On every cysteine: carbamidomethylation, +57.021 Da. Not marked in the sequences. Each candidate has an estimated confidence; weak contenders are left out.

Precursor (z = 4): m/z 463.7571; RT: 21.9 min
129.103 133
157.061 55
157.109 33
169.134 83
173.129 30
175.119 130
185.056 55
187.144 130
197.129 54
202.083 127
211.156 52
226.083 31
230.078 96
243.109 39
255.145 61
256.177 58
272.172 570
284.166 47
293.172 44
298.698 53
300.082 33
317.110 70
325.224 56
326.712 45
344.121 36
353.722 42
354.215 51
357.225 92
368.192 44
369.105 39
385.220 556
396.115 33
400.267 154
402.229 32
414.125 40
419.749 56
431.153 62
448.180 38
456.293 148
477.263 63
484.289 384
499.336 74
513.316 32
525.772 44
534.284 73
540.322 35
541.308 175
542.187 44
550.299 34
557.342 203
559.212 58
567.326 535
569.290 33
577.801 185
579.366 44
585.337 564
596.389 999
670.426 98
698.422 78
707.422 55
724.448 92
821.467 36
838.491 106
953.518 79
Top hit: RVEVTISNDNQPVKPR (prob. 99%)
Modifications: none
Calculated mass: 1850.9963 Da
Precursor mass error: +1.6 ppm
Matched intensity: 85%
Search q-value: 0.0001
Observed mass: 1850.999 Da
Residues the ladder does not order: R1-V2
Fragment ions: 157.109 y1-H2O | 169.134 internal PV-CO | 175.119 y1 | 197.129 internal PV | 202.083 internal SN | 230.078 internal ND | 243.109 internal NQ | 255.145 y2-NH3 | 256.177 b2 | 272.172 y2 | 284.166 b5-H2O^2 | 293.172 b5^2 | 298.698 y5^2 | 317.110 internal SND | 325.224 internal PVK | 344.121 internal NDN | 354.215 y6-NH3^2 | 357.225 a3 | 368.192 b3-NH3 | 385.220 b3 | 400.267 y3 | 419.749 y7^2 | 431.153 internal SNDN | 456.293 a4 | 477.263 y8^2 | 484.289 b4 | 499.336 y4 | 525.772 y9-NH3^2 | 534.284 y9^2 | 557.342 a5 | 567.326 b5-H2O | 569.290 y10-NH3^2 | 577.801 y10^2 | 579.366 y5-NH3 | 585.337 b5 | 596.389 y5 | 670.426 a6 | 698.422 b6 | 707.422 y6-NH3 | 724.448 y6 | 821.467 y7-NH3 | 838.491 y7 | 953.518 y8

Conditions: Protease used: trypsin. These are HCD spectra acquired on Q Exactive.